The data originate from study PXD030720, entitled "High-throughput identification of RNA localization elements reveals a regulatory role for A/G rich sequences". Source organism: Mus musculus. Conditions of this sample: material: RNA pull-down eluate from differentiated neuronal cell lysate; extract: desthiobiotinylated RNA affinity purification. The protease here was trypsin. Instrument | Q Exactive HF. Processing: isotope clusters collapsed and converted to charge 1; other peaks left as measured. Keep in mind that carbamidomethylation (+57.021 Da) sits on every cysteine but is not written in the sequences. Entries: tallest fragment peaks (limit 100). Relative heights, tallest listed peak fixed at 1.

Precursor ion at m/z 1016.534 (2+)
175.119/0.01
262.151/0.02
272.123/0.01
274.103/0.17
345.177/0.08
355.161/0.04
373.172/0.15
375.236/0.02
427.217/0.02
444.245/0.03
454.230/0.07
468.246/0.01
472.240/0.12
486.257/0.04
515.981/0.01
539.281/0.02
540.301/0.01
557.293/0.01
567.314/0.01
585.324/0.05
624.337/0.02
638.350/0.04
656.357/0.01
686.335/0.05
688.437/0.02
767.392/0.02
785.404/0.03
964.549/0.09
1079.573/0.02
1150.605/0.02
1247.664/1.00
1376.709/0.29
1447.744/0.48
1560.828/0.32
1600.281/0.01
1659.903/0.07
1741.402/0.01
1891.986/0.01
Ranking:
* TGDVVLAEPADFESLLLSR 90%
PTMs: none | Formula: C90H146N22O31 | Monoisotopic mass: 2031.0524 Da | Matched intensity: 94% | Residues whose order the peaks leave open: T1-D3, F12-E13, S14-L16
Ion assignments:
175.119 y1
262.151 y2
272.123 internal-GDV
274.103 b3
345.177 a4
355.161 b4-H2O
373.172 b4
375.236 y3
444.245 a5
454.230 b5-H2O
472.240 b5
567.314 b6-H2O
585.324 b6
624.337 y11²⁺
638.350 b7-H2O
656.357 b7
688.437 y6
767.392 b8-H2O
785.404 b8
964.549 y8
1079.573 y9
1150.605 y10
1247.664 y11
1376.709 y12
1447.744 y13
1560.828 y14
1659.903 y15